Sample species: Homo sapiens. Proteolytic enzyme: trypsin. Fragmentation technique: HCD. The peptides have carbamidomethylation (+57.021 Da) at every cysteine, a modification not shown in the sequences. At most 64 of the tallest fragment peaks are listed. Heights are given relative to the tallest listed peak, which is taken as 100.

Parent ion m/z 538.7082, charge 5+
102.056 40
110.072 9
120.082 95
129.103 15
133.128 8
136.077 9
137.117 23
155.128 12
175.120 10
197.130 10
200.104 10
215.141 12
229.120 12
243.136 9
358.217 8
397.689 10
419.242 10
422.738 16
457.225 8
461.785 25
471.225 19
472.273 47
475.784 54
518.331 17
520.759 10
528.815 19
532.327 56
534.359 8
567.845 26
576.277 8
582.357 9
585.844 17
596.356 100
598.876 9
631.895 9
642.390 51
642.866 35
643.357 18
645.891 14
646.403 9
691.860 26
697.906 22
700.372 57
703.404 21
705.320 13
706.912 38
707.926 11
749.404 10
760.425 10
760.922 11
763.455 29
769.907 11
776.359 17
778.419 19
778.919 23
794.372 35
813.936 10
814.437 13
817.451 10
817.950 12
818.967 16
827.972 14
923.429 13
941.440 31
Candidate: ARRPGLEGLLAGVDNNLVELEAARR
Est. probability: 0.99
Mods: none | Elemental formula: C114H197N39O36 | Backbone bonds with an ion: 13 of 24 | Protein match: E3 ubiquitin-protein ligase TRIM56 (TRIM56, Q9BRZ2) | Residues: 211-235 | Organism: Homo sapiens | Residues the ladder does not order: A1-G8, L20-R24
Peaks accounted for:
102.056,imm E
175.120,y(1)
215.141,LE-28 internal
229.120,VE internal
243.136,LE internal
358.217,y(6)(2+)
419.242,b(8)(2+)
422.738,y(7)(2+)
472.273,y(8)(2+)
475.784,b(9)(2+)
528.815,y(9)(2+)
532.327,b(10)(2+)
567.845,b(11)(2+)
596.356,b(12)(2+)
645.891,b(13)(2+)
691.860,y(12)-17(2+)
700.372,y(12)(2+)
703.404,b(14)(2+)
760.425,b(15)(2+)
760.922,b(15)(2+)+i
769.907,y(14)-17(2+)
778.419,y(14)(2+)
778.919,y(14)(2+)+i
813.936,y(15)(2+)
814.437,y(15)(2+)+i
817.451,b(16)(2+)
817.950,b(16)(2+)+i